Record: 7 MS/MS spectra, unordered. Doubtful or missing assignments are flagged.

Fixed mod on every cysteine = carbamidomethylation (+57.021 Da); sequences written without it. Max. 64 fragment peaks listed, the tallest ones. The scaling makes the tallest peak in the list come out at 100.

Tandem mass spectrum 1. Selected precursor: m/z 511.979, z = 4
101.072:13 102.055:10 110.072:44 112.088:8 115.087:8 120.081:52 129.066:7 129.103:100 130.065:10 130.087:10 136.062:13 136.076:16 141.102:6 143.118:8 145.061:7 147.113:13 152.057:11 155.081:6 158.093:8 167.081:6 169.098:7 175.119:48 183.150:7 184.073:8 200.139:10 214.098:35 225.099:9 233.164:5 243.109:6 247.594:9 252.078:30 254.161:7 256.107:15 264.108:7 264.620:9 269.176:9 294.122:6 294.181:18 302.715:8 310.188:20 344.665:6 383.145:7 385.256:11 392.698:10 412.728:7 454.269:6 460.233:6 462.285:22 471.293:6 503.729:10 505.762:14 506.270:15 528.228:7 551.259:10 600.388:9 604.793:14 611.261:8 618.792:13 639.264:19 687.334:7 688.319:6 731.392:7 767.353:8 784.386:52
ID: S[Phospho]KSIAAASDGAGGGFHGTMSR - very weak; SKSIAAAS[Phospho]DGAGGGFHGTMSR - very weak; SKS[Phospho]IAAASDGAGGGFHGTMSR - very weak
The fragments leave the site open.
Labelled peaks for the first candidate:
101.072 13 ?
102.055 10 ?
110.072 44 immonium H
112.088 8 immonium R-NH3
115.087 8 ?
120.081 52 immonium F
129.066 7 ?
129.103 100 ?
130.065 10 ?
130.087 10 ?
136.062 13 ?
136.076 16 ?
141.102 6 ?
143.118 8 ?
145.061 7 ?
147.113 13 ?
152.057 11 ?
155.081 6 ?
158.093 8 y1-NH3
167.081 6 ?
169.098 7 ?
175.119 48 y1
183.150 7 ?
184.073 8 ?
200.139 10 ?
214.098 35 ?
225.099 9 ?
233.164 5 ?
243.109 6 int. GAGG
247.594 9 ?
252.078 30 ?
254.161 7 ?
256.107 15 ?
264.108 7 ?
264.620 9 ?
269.176 9 ?
294.122 6 ?
294.181 18 ?
302.715 8 ?
310.188 20 ?
344.665 6 y6²⁺
383.145 7 ?
385.256 11 ?
392.698 10 ?
412.728 7 ?
454.269 6 ?
460.233 6 ?
462.285 22 ?
471.293 6 ?
503.729 10 y10²⁺
505.762 14 ?
506.270 15 ?
528.228 7 ?
551.259 10 y5
600.388 9 ?
604.793 14 ?
611.261 8 ?
618.792 13 ?
639.264 19 ?
687.334 7 ?
688.319 6 y6
731.392 7 ?
767.353 8 ?
784.386 52 ?

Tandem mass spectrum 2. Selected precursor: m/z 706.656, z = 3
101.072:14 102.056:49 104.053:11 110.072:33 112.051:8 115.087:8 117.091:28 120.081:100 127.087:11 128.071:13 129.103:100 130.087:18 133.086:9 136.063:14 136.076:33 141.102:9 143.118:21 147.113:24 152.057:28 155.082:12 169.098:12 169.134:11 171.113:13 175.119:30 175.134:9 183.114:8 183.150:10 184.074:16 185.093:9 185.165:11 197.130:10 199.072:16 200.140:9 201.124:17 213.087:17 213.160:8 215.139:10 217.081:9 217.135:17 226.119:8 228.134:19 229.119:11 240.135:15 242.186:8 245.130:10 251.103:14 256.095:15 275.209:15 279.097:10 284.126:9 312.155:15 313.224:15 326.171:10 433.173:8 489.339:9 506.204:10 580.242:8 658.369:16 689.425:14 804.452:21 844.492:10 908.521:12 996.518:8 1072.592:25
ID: FPGYDM[Oxidation]ESEELDAETLKK - strong
Chemical formula: C92H140N20O35S
Share of listed intensity explained: 40%
Labelled peaks:
101.072 14 ?
102.056 49 immonium E
104.053 11 immonium M
110.072 33 ?
112.051 8 ?
115.087 8 ?
117.091 28 ?
120.081 100 immonium F
127.087 11 ?
128.071 13 ?
129.103 100 y1-H2O
130.087 18 y1-NH3
133.086 9 ?
136.063 14 ?
136.076 33 immonium Y
141.102 9 ?
143.118 21 ?
147.113 24 y1
152.057 28 ?
155.082 12 ?
169.098 12 ?
169.134 11 ?
171.113 13 ?
175.119 30 ?
175.134 9 ?
183.114 8 ?
183.150 10 ?
184.074 16 ?
185.093 9 ?
185.165 11 ?
197.130 10 ?
199.072 16 ?
200.140 9 ?
201.124 17 ?
213.087 17 ?
213.160 8 ?
215.139 10 ?
217.081 9 ?
217.135 17 a2
226.119 8 ?
228.134 19 ?
229.119 11 ?
240.135 15 ?
242.186 8 ?
245.130 10 b2
251.103 14 ?
256.095 15 ?
275.209 15 y2
279.097 10 ?
284.126 9 ?
312.155 15 ?
313.224 15 ?
326.171 10 ?
433.173 8 int. PGYD
489.339 9 y4
506.204 10 ?
580.242 8 b5
658.369 16 ?
689.425 14 y6
804.452 21 y7
844.492 10 ?
908.521 12 ?
996.518 8 ?
1072.592 25 ?

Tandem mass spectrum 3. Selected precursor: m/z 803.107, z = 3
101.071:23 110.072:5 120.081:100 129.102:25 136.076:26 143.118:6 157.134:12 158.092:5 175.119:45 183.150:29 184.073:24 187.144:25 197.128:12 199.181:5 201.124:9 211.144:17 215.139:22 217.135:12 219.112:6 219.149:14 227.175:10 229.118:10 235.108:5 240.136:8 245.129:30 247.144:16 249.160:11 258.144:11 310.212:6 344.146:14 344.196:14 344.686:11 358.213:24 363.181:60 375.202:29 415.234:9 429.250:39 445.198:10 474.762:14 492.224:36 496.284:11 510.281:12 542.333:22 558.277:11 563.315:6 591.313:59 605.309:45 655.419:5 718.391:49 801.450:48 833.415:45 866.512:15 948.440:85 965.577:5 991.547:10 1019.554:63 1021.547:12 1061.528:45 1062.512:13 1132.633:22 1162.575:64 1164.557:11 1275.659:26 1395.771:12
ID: KEYGIPIFAILTLDDIIEGMR - very strong
Chemical formula: C111H179N25O32S
Share of listed intensity explained: 77%
Labelled peaks:
101.071 23 ?
110.072 5 ?
120.081 100 immonium F
129.102 25 ?
136.076 26 immonium Y
143.118 6 ?
157.134 12 ?
158.092 5 y1-NH3
175.119 45 y1
183.150 29 int. IP-CO
184.073 24 ?
187.144 25 int. LT-CO
197.128 12 int. LT-H2O
199.181 5 int. IL-CO
201.124 9 int. LD-CO
211.144 17 int. IP
215.139 22 int. LT
217.135 12 ?
219.112 6 int. FA
219.149 14 ?
227.175 10 int. IL
229.118 10 int. LD
235.108 5 ?
240.136 8 b2-H2O
245.129 30 ?
247.144 16 ?
249.160 11 ?
258.144 11 b2
310.212 6 ?
344.146 14 int. LDD
344.196 14 ?
344.686 11 b6²⁺
358.213 24 int. PIF
363.181 60 y3
375.202 29 ?
415.234 9 ?
429.250 39 int. PIFA
445.198 10 ?
474.762 14 b8²⁺
492.224 36 y4
496.284 11 ?
510.281 12 b9²⁺
542.333 22 int. PIFAI
558.277 11 ?
563.315 6 a5
591.313 59 b5
605.309 45 y5
655.419 5 int. PIFAIL
718.391 49 y6
801.450 48 b7
833.415 45 y7
866.512 15 ?
948.440 85 y8
965.577 5 ?
991.547 10 ?
1019.554 63 b9
1021.547 12 ?
1061.528 45 y9
1062.512 13 ?
1132.633 22 b10
1162.575 64 y10
1164.557 11 ?
1275.659 26 y11
1395.771 12 ?

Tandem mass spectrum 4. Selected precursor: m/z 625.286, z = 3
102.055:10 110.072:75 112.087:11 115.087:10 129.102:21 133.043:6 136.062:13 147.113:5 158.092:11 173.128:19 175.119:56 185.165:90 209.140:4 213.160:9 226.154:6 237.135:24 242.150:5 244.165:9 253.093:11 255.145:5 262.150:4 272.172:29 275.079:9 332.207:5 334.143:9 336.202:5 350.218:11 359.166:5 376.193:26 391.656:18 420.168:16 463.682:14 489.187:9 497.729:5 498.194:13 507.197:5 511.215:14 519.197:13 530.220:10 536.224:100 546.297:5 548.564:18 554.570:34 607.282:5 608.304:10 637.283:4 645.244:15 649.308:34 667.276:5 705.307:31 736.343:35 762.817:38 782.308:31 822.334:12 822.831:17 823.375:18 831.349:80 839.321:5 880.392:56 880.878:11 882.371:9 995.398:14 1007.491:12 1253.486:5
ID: LVHDREEDGSSICNSR - very strong
Chemical formula: C73H120N26O30S
Share of listed intensity explained: 71%
Labelled peaks:
102.055 10 immonium E
110.072 75 immonium H
112.087 11 immonium R-NH3
115.087 10 ?
129.102 21 ?
133.043 6 immonium C(cam)
136.062 13 ?
147.113 5 ?
158.092 11 y1-NH3
173.128 19 ?
175.119 56 y1
185.165 90 a2
209.140 4 int. VH-CO
213.160 9 b2
226.154 6 ?
237.135 24 int. VH
242.150 5 ?
244.165 9 ?
253.093 11 int. HD
255.145 5 ?
262.150 4 y2
272.172 29 ?
275.079 9 int. CN
332.207 5 b3-H2O
334.143 9 ?
336.202 5 ?
350.218 11 b3
359.166 5 y3-NH3
376.193 26 y3
391.656 18 ?
420.168 16 ?
463.682 14 ?
489.187 9 ?
497.729 5 b8²⁺
498.194 13 ?
507.197 5 ?
511.215 14 ?
519.197 13 y4-NH3
530.220 10 int. DREE
536.224 100 y4
546.297 5 ?
548.564 18 ?
554.570 34 y14³⁺
607.282 5 ?
608.304 10 ?
637.283 4 ?
645.244 15 ?
649.308 34 y5
667.276 5 ?
705.307 31 y12²⁺
736.343 35 y6
762.817 38 y13²⁺
782.308 31 ?
822.334 12 y14-H2O²⁺
822.831 17 y14-NH3²⁺
823.375 18 y7
831.349 80 y14²⁺
839.321 5 ?
880.392 56 y8
880.878 11 y15²⁺
882.371 9 ?
995.398 14 ?
1007.491 12 ?
1253.486 5 ?

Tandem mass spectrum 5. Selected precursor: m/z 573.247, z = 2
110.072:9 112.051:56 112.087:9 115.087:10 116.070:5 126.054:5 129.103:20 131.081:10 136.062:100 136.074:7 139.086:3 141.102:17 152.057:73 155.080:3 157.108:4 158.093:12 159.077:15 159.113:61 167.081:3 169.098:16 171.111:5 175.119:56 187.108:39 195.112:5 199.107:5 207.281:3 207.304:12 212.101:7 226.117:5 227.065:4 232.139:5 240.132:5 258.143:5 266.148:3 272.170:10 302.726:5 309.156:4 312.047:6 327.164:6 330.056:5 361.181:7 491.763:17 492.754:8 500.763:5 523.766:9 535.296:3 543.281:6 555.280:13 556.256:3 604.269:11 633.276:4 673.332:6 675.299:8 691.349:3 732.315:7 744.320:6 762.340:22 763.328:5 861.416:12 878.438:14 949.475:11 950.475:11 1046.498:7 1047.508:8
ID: SVVSAS[Phospho]SASDR - weak; SVVS[Phospho]ASSASDR - very weak; SVVSASS[Phospho]ASDR - very weak
The fragments leave the site open.
Labelled peaks for the first candidate:
110.072 9 ?
112.051 56 ?
112.087 9 immonium R-NH3
115.087 10 ?
116.070 5 ?
126.054 5 ?
129.103 20 ?
131.081 10 ?
136.062 100 ?
136.074 7 ?
139.086 3 ?
141.102 17 ?
152.057 73 ?
155.080 3 ?
157.108 4 y1-H2O
158.093 12 y1-NH3
159.077 15 ?
159.113 61 a2
167.081 3 ?
169.098 16 b2-H2O
171.111 5 ?
175.119 56 y1
187.108 39 b2
195.112 5 ?
199.107 5 ?
207.281 3 ?
207.304 12 ?
212.101 7 ?
226.117 5 ?
227.065 4 ?
232.139 5 ?
240.132 5 int. VSA-H2O
258.143 5 int. VSA
266.148 3 ?
272.170 10 ?
302.726 5 ?
309.156 4 ?
312.047 6 ?
327.164 6 ?
330.056 5 ?
361.181 7 ?
491.763 17 ?
492.754 8 ?
500.763 5 ?
523.766 9 ?
535.296 3 ?
543.281 6 ?
555.280 13 ?
556.256 3 ?
604.269 11 y6-H3PO4
633.276 4 ?
673.332 6 ?
675.299 8 y7-H3PO4
691.349 3 ?
732.315 7 ?
744.320 6 ?
762.340 22 y8-H3PO4
763.328 5 ?
861.416 12 y9-H3PO4
878.438 14 ?
949.475 11 ?
950.475 11 ?
1046.498 7 ?
1047.508 8 ?

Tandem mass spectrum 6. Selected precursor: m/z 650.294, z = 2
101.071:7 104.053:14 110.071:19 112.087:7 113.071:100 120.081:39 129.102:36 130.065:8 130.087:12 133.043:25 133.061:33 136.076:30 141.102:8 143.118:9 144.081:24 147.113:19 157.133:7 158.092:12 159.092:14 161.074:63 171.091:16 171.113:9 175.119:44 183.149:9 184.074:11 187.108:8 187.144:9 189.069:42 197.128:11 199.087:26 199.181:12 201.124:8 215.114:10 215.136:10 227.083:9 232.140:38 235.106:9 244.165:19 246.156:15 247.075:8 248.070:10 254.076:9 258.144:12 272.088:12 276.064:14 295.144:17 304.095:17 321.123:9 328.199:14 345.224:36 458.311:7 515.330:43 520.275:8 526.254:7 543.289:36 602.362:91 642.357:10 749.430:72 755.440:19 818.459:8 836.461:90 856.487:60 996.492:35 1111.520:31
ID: GMDCSFSGILGR - very strong
Chemical formula: C53H86N16O18S2
Share of listed intensity explained: 55%
Labelled peaks:
101.071 7 ?
104.053 14 immonium M
110.071 19 ?
112.087 7 immonium R-NH3
113.071 100 ?
120.081 39 immonium F
129.102 36 ?
130.065 8 ?
130.087 12 ?
133.043 25 immonium C(cam)
133.061 33 ?
136.076 30 ?
141.102 8 ?
143.118 9 int. GI-CO
144.081 24 ?
147.113 19 ?
157.133 7 ?
158.092 12 y1-NH3
159.092 14 ?
161.074 63 a2
171.091 16 ?
171.113 9 int. GI
175.119 44 y1
183.149 9 ?
184.074 11 ?
187.108 8 ?
187.144 9 ?
189.069 42 b2
197.128 11 ?
199.087 26 ?
199.181 12 ?
201.124 8 ?
215.114 10 y2-NH3
215.136 10 ?
227.083 9 ?
232.140 38 y2
235.106 9 int. SF
244.165 19 ?
246.156 15 ?
247.075 8 int. MD
248.070 10 int. CS
254.076 9 ?
258.144 12 int. SGI
272.088 12 ?
276.064 14 int. DC
295.144 17 ?
304.095 17 b3
321.123 9 ?
328.199 14 y3-NH3
345.224 36 y3
458.311 7 y4
515.330 43 y5
520.275 8 ?
526.254 7 ?
543.289 36 ?
602.362 91 y6
642.357 10 ?
749.430 72 y7
755.440 19 ?
818.459 8 y8-H2O
836.461 90 y8
856.487 60 ?
996.492 35 y9
1111.520 31 y10

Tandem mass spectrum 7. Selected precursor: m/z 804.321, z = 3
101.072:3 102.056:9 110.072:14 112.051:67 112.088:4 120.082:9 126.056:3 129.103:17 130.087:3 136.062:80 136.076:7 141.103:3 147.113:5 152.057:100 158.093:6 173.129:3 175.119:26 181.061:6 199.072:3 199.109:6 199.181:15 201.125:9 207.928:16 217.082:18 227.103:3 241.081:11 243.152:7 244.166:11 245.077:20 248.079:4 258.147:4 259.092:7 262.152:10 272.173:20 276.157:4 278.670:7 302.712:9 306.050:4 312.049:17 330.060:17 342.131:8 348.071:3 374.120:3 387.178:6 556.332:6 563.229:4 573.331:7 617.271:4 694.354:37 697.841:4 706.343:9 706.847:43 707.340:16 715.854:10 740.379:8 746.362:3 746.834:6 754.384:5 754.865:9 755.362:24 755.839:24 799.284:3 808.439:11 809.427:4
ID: LLSAHSQAPEDEGGSSS[Phospho]DGDDEK - very weak; LLSAHSQAPEDEGGSS[Phospho]SDGDDEK - very weak; LLSAHSQAPEDEGGS[Phospho]SSDGDDEK - very weak
The fragments leave the site open.
Labelled peaks for the first candidate:
101.072 3 immonium Q
102.056 9 immonium E
110.072 14 immonium H
112.051 67 ?
112.088 4 ?
120.082 9 ?
126.056 3 ?
129.103 17 y1-H2O
130.087 3 y1-NH3
136.062 80 ?
136.076 7 ?
141.103 3 ?
147.113 5 y1
152.057 100 ?
158.093 6 ?
173.129 3 ?
175.119 26 ?
181.061 6 ?
199.072 3 ?
199.109 6 ?
199.181 15 a2
201.125 9 ?
207.928 16 ?
217.082 18 ?
227.103 3 ?
241.081 11 ?
243.152 7 ?
244.166 11 ?
245.077 20 ?
248.079 4 ?
258.147 4 y2-H2O
259.092 7 ?
262.152 10 ?
272.173 20 ?
276.157 4 y2
278.670 7 ?
302.712 9 ?
306.050 4 ?
312.049 17 ?
330.060 17 ?
342.131 8 ?
348.071 3 ?
374.120 3 ?
387.178 6 ?
556.332 6 ?
563.229 4 y5
573.331 7 ?
617.271 4 ?
694.354 37 ?
697.841 4 ?
706.343 9 ?
706.847 43 ?
707.340 16 ?
715.854 10 ?
740.379 8 ?
746.362 3 ?
746.834 6 ?
754.384 5 ?
754.865 9 ?
755.362 24 ?
755.839 24 ?
799.284 3 ?
808.439 11 b8
809.427 4 ?

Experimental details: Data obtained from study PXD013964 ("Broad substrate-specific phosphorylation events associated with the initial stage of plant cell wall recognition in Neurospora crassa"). The sample was sourced from Neurospora crassa. Proteins were proteolysed with trypsin. Note that the instrument was Q Exactive.